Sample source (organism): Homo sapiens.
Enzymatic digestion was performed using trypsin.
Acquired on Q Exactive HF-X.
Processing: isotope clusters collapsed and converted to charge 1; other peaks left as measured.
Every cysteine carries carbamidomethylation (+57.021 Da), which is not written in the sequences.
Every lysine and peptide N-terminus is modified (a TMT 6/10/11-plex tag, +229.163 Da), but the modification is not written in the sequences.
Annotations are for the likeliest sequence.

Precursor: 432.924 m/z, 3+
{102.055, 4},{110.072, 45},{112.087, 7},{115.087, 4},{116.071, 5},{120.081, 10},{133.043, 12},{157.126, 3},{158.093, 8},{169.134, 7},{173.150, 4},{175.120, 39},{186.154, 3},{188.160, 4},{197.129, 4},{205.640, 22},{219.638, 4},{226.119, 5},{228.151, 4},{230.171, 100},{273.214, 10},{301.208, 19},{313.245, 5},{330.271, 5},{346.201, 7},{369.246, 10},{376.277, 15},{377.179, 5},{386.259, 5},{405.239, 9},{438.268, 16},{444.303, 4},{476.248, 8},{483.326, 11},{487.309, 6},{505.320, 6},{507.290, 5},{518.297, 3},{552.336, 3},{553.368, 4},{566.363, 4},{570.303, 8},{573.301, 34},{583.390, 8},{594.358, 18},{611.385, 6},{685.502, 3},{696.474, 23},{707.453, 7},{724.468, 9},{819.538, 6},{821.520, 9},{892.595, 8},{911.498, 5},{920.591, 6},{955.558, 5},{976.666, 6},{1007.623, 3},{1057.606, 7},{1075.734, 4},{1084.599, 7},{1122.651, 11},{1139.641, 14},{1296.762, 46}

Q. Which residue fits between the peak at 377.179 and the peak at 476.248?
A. With a residue mass of 99.068, valine (V) matches the gap of 99.069.

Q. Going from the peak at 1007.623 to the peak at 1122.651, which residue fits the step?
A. The difference is 115.028, which corresponds to aspartate (D), residue mass 115.027.

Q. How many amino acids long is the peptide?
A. Number of residues: 9.

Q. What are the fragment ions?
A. y1 +R at 175.120; y3 +SD at 377.179; y4 +V at 476.248; y5 +P at 573.301; y8 +PQL at 911.498; b2 +RP at 483.326; b3 +Q at 611.385; b4 +L at 724.468; b5 +P at 821.520; b6 +V at 920.591; b7 +S at 1007.623; b8 +D at 1122.651; y1-NH3 at 158.093; b3-NH3 at 594.358; a3 at 583.390; a4 at 696.474; a6 at 892.595; prec at 1296.762; Imm-R-NH3 at 112.087; cleaved tag at 230.171

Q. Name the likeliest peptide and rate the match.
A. RPQLPVSDR (0.99)

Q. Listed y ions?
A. y1, y3, y4, y5 and y8.

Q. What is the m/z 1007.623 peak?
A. The peak at m/z 1007.623 is assigned to b7, which represents the first 7 residues (RPQLPVS), charge 1+.